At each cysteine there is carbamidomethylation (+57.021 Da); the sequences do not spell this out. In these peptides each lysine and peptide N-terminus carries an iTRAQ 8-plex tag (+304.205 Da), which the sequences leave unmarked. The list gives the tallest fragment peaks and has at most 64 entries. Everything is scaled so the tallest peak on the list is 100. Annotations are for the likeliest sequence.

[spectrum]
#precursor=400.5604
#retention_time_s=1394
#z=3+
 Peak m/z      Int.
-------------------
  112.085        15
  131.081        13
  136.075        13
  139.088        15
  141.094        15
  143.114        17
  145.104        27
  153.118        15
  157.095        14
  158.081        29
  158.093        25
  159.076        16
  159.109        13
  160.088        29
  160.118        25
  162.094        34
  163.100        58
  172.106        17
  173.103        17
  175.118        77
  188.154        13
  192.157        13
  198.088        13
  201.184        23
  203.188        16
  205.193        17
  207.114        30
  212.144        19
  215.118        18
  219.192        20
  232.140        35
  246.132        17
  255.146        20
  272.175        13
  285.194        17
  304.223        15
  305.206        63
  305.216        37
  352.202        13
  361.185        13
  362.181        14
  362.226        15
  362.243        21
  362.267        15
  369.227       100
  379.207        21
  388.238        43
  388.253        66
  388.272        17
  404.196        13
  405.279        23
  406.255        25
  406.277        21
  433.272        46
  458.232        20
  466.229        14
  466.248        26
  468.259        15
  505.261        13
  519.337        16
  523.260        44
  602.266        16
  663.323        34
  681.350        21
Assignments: y1-NH3 at 158.093, y1 at 175.118, y2-NH3 at 215.118, y2 at 232.140, y3-NH3 at 362.181, y3 at 379.207, b1 at 406.255, y4 at 466.248, b2 at 519.337, y5 at 523.260, y7-H2O at 663.323
Peptide call: TLGTGSFGR
Match confidence: firm
Other candidates: none close
Modifications: only the fixed ones; Calculated mass: 1198.6613 Da; Error: -1.6 ppm; Explained intensity: 21%; Backbone bonds with an ion: 7 of 8; Observed mass: 1198.659 Da; Residues whose order the peaks leave open: G3-T4

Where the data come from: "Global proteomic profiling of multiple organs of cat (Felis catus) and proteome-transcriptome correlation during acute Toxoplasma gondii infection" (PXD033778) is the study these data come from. The sample under study is from Felis catus. Experimental condition: time: 7 days post-infection. The proteins had been digested by trypsin. MS instrument: TripleTOF 5600.